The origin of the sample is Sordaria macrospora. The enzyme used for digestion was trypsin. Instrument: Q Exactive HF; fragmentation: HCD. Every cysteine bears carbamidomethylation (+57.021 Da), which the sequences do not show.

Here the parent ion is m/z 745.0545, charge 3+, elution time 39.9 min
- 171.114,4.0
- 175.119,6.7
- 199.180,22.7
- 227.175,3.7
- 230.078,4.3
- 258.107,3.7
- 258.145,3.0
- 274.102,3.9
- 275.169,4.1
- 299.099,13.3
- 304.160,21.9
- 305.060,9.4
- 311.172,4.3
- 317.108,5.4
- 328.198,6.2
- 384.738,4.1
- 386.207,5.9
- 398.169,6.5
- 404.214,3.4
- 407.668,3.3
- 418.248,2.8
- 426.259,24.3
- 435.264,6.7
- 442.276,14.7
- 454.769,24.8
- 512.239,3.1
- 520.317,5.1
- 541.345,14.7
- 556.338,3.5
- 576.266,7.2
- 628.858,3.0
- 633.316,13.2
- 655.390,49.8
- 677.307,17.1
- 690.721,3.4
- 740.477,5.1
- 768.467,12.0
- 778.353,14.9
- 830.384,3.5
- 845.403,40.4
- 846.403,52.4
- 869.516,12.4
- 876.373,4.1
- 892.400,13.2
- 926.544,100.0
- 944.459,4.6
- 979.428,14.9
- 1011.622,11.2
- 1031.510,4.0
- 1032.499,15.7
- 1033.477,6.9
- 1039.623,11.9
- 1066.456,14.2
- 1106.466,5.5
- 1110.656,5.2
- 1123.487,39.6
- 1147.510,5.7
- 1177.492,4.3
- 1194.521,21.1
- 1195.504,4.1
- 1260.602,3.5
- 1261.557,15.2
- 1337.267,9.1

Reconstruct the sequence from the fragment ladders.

The neutral mass is 2232.142 Da for the 3+ precursor at m/z 745.0545.

Stepping through the y ions from the C-terminus, beginning from water plus a proton (19.018):
y2 275.169: +256.151 = a gap (could be K + Q, in either order)
y3 404.214: +129.045 = E
y5 576.266: +172.052 = a gap (could be D + G, in either order)
y6 677.307: +101.041 = T
y7 778.353: +101.046 = T
y8 892.400: +114.047 = N
y9 979.428: +87.028 = S
y10 1066.456: +87.028 = S
y11 1123.487: +57.031 = G
y12 1194.521: +71.034 = A
The whole peptide (MH+) lies 1038.63 above the last y ion, matching an unread stretch

b ions: N-terminus first, starting mass one proton (1.007):
b? 442.276: +441.269 = an unread stretch
b? 541.345: +99.069 = V
b? 655.390: +114.045 = N
b? 768.467: +113.077 = L/I
b? 869.516: +101.049 = T
b? 926.544: +57.028 = G
b? 1039.623: +113.079 = L/I
b? 1110.656: +71.033 = A

Reading, N- to C-terminus: <441.269>VNLTGLAGSSNTT<172.052>E<256.151> (unresolved stretches are given as masses). L is written for L/I.

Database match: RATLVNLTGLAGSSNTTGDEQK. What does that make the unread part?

RATL weighs 441.270, for the gap of 441.269.
GD weighs 172.048, for the gap of 172.052.
QK weighs 256.154, for the gap of 256.151.
The peptide's calculated mass is 2232.135 Da.

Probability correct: 0.99
Assigned peaks: b9 = 926.54, b6 = 655.39, y11 = 1123.49, b9-H2O²⁺ = 454.77, b8-H2O²⁺ = 426.26, y12 = 1194.52, y6 = 677.31, y9 = 979.43, y7 = 778.35, b4 = 442.28, b5 = 541.35, y10 = 1066.46, y8 = 892.40, b8 = 869.52, b7 = 768.47, b10 = 1039.62, y5 = 576.27, b8²⁺ = 435.26, b6²⁺ = 328.20, y3-H2O = 386.21, y11-NH3 = 1106.47, b11 = 1110.66, b10²⁺ = 520.32, a7 = 740.48, y19-NH3²⁺ = 944.46, y12-NH3 = 1177.49, y2 = 275.17, b7²⁺ = 384.74, internal GL = 171.11, internal TGD = 274.10, internal EQ = 258.11, y3 = 404.21, y2-NH3 = 258.15